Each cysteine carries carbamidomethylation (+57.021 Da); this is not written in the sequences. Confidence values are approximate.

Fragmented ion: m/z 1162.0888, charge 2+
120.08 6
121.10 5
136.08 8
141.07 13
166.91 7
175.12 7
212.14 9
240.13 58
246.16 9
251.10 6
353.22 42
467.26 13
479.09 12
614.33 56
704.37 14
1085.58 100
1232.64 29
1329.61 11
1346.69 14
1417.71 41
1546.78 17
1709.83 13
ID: [Carbamyl]-PVLNFYEANFPANVMDVIAR
Estimated confidence: very strong, 99%
Elemental formula: C106H159N27O30S
Calculated mass: 2322.1467 Da
Precursor error: +7.0 ppm
Share of listed intensity explained: 92%
Backbone bonds with an ion: 13 of 19
Source protein: Probable ATP-dependent RNA helicase DDX5 (DDX5, P17844)
Position in protein: 92-111
Taxon: Homo sapiens
Neutral mass: 2322.163 Da
Order taken from the database: P11-V14, M15-I18
Peaks accounted for:
- 120.08: Imm-F
- 136.08: Imm-Y
- 141.07: b1
- 175.12: y1
- 212.14: a2
- 240.13: b2
- 246.16: y2
- 353.22: b3
- 467.26: b4
- 614.33: b5
- 704.37: y6
- 1085.58: y10
- 1232.64: y11
- 1346.69: y12
- 1417.71: y13
- 1546.78: y14
- 1709.83: y15

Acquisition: Sample source (organism): Homo sapiens. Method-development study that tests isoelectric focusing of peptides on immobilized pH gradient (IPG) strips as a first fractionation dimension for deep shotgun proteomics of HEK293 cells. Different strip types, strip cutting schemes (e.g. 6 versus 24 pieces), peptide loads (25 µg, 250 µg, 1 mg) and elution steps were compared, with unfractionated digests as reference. Sample conditions: run type: fraction series; strain: HEK293; material: cells; dose: 25 µg peptide; fraction: 01. Protein cleavage by trypsin. Fragmentation by HCD.